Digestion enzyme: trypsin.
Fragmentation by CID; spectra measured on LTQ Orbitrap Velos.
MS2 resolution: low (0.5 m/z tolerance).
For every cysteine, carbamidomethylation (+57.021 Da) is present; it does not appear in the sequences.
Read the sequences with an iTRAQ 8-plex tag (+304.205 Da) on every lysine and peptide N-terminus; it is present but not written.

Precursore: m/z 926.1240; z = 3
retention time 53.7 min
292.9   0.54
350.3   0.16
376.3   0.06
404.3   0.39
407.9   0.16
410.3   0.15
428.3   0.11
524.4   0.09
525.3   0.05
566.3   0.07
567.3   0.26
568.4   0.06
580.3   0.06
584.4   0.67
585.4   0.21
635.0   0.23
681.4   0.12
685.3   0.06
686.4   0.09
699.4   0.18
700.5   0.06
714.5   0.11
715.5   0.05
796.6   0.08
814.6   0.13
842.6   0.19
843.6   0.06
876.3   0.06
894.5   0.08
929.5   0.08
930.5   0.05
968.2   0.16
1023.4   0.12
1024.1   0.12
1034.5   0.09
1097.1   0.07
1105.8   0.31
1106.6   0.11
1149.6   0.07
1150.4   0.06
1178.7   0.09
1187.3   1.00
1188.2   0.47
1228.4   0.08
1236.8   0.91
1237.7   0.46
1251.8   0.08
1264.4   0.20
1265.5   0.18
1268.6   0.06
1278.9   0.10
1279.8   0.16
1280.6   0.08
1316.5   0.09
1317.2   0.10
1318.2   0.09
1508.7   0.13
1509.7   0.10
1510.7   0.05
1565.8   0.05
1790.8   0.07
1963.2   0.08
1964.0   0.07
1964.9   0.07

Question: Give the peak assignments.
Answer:
584.4: y5
292.9: y5++
699.4: y6
350.3: y6++
407.9: y7++
1268.6: y13
635.0: y13++
876.3: y19++
968.2: y21++
1105.8: y23++
1187.3: y24++
404.3: b1
567.3: b2
714.5: b3
842.6: b4
1251.8: b9
1565.8: b13
1963.2: b18
566.3: y5-H2O
681.4: y6-H2O
376.3: a1
686.4: a3
814.6: y7 or a4
929.5: y8 or b5
1508.7: b12 or y16-NH3
568.4: b2 M+1
585.4: y5 M+1
700.5: y6 M+1
715.5: b3 M+1
843.6: b4 M+1

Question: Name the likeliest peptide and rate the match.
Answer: VYFQSPPGAAGEGPGGADDDGPVRR (0.99)

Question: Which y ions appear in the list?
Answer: y5, y6, y7, y13, y19, y21, y23 and y24.